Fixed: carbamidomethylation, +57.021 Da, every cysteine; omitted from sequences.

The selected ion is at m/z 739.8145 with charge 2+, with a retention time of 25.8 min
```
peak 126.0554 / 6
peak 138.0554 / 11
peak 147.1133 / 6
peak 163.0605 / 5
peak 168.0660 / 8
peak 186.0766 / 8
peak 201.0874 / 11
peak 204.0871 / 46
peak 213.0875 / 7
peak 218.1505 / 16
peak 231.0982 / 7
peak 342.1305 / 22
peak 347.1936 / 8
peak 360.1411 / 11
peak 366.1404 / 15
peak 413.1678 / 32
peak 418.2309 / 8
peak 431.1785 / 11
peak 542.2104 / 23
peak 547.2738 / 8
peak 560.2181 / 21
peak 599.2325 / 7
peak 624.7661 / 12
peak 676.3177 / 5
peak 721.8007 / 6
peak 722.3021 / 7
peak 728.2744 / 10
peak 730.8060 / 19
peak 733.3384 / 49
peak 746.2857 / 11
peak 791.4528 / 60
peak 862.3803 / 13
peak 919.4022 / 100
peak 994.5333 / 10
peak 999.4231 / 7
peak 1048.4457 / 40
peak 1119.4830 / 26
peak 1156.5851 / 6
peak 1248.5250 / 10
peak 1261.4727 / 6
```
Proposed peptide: ETEAEGEGEEAEAK, confident, 99%
Modified residues: none
Chemical formula: C58H91N15O30
Calculated monoisotopic mass: 1477.6056 Da
Share of listed intensity explained: 72%
Bond coverage: 12 of 13
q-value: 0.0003
Protein: Neurofilament medium polypeptide (Nefm, P08553)
Location: 564-577
Organism: Mus musculus
Observed mass: 1477.614 Da
Peak annotations:
* 147.1133 = y(1)
* 218.1505 = y(2)
* 347.1936 = y(3)
* 418.2309 = y(4)
* 547.2738 = y(5)
* 676.3177 = y(6)
* 733.3384 = y(7)
* 862.3803 = y(8)
* 919.4022 = y(9)
* 1048.4457 = y(10)
* 1119.4830 = y(11)
* 1248.5250 = y(12)
* 624.7661 = y(12)(2+)
* 231.0982 = b(2)
* 360.1411 = b(3)
* 431.1785 = b(4)
* 560.2181 = b(5)
* 746.2857 = b(7)
* 1261.4727 = b(12)
* 213.0875 = b(2)-18
* 342.1305 = b(3)-18
* 413.1678 = b(4)-18
* 542.2104 = b(5)-18
* 599.2325 = b(6)-18
* 728.2744 = b(7)-18
* 730.8060 = p-18(2+)
* 201.0874 = int EA

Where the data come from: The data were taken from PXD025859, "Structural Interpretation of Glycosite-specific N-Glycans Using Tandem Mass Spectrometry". Recorded for this sample: organism: Mus musculus; material: brain; treatment: sialidase. Digestion: trypsin. Fragmentation was carried out by HCD, with Orbitrap Fusion Lumos as the instrument.